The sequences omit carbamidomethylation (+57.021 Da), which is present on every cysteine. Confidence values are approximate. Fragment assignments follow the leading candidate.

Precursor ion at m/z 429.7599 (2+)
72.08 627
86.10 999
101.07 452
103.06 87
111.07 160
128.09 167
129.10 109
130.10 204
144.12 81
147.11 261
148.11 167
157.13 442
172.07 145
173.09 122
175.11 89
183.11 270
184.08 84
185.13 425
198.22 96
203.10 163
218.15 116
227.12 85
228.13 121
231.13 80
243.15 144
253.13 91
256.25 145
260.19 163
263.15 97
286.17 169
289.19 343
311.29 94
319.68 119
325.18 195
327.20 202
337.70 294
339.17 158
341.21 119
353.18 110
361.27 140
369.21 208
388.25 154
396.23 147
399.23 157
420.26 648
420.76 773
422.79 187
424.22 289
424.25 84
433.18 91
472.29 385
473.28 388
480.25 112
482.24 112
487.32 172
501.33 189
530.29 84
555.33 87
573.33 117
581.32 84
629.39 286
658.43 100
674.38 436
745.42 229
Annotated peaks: 472.29: y4, 573.33: y5, 674.38: y6, 337.70: y6(2+), 745.42: y7, 185.13: b2, 286.17: b3, 228.13: y4-NH3(2+), 555.33: y5-H2O, 369.21: b4-H2O, 157.13: a2, 420.76: parent-H2O(2+), 86.10: L/I immonium
Proposed peptides: {"LATTPLSR": "90%"}
Modified residues: none
Monoisotopic mass: 857.4971 Da
Precursor mass error: +9.5 ppm
Cleavages seen: 4 of 7
Protein: ABC transporter permease (abcP, I3R3A9)
Taxon: Haloferax mediterranei

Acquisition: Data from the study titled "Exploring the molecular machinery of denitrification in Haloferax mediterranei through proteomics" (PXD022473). The analysed material came from Haloferax mediterranei ATCC 33500. The sample: strain: R-4 (ATCC 33500); material: membrane fraction (detergent micelles); genotype: wild type; treatment: anaerobic with 50 mM nitrate (denitrifying); time: 6 days anaerobic incubation; medium: 20% salt water with 0.5% yeast extract; extract: Triton X-100 solubilised membrane proteins; method: reversed-phase peptide LC, positive ESI QTOF, Auto MS/MS. Protease: trypsin. Method used for fragmentation: CID.